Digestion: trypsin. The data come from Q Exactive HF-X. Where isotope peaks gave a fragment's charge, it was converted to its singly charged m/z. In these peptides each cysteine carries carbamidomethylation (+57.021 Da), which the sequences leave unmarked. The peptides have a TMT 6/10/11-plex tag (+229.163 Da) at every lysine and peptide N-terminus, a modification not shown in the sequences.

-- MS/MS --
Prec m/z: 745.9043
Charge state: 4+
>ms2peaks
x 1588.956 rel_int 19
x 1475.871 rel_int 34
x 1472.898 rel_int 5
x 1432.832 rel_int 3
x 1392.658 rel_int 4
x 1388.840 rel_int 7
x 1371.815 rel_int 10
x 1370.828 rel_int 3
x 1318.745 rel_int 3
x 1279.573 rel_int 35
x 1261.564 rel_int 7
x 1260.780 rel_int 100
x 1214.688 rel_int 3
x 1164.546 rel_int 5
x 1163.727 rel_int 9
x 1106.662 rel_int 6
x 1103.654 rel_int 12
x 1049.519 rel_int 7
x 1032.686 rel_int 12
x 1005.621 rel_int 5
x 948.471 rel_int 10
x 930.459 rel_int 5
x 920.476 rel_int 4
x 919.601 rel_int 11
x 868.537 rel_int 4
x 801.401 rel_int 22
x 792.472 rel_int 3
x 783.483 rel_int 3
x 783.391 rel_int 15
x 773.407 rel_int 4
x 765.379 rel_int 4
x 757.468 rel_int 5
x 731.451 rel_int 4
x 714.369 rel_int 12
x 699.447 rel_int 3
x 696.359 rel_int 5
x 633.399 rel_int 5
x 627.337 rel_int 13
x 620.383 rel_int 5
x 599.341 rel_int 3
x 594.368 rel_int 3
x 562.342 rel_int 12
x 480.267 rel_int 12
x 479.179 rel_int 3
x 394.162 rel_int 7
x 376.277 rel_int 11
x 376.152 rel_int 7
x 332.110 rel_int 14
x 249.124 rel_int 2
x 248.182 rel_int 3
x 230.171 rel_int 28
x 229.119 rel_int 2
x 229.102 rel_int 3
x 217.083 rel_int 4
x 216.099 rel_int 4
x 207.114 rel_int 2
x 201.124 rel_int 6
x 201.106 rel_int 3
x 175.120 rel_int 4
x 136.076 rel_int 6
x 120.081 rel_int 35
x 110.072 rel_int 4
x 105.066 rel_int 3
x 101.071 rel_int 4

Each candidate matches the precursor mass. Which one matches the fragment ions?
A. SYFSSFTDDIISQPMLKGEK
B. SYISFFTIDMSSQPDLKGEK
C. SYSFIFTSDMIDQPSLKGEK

A, i.e. SYFSSFTDDIISQPMLKGEK.

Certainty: 99%
Explained peaks: 1260.780: y7, 1279.573: b9, 120.081: imm F, 1475.871: y9, 230.171: intact tag, 801.401: b5, 1588.956: y10, 783.391: b5-H2O, 332.110: int(TDD), 627.337: b3, 714.369: b4, 562.342: y3, 1032.686: y5, 480.267: b2, 376.277: y1, 919.601: y4, 948.471: b6, 1371.815: y8-NH3, 1163.727: y6, 1388.840: y8, 1049.519: b7, 1261.564: b9-H2O, 136.076: imm Y, 201.124: int(IS), 930.459: b6-H2O, 696.359: b4-H2O, 1164.546: b8, 216.099: int(SQ), 101.071: imm Q, 217.083: int(TD), 1392.658: b10, 773.407: a5, 920.476: a6, 479.179: int(FTDD), 599.341: a3, 229.102: int(PM), 699.447: int(PMLK), 201.106: int(PM-CO), 1370.828: y8-H2O, 229.119: int(DI), 249.124: int(FT)